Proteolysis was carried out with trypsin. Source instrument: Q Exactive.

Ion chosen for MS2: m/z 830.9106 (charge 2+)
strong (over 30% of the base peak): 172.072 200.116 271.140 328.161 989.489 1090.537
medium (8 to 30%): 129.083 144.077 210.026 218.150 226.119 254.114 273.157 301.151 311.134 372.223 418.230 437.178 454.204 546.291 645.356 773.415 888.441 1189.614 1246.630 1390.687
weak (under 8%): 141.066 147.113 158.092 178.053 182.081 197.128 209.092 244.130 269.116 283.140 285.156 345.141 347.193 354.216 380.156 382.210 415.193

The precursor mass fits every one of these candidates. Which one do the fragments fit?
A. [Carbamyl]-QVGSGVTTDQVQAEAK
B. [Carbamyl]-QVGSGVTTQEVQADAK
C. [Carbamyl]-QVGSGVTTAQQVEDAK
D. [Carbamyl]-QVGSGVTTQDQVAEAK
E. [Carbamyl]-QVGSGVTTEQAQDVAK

A, which is [Carbamyl]-QVGSGVTTDQVQAEAK.

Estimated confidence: 90%
Explained peaks:
y1: 147.113
y2: 218.150
y3: 347.193
y4: 418.230
y5: 546.291
y6: 645.356
y7: 773.415
y8: 888.441
y9: 989.489
y10: 1090.537
y11: 1189.614
y12: 1246.630
y14: 1390.687
b1: 172.072
b2: 271.140
b3: 328.161
b4: 415.193
b2-NH3: 254.114
b3-NH3: 311.134
b5-H2O: 454.204
a1: 144.077
internal VGS-H2O: 226.119
internal VGS: 244.130
internal VGSG: 301.151
internal TDQ: 345.141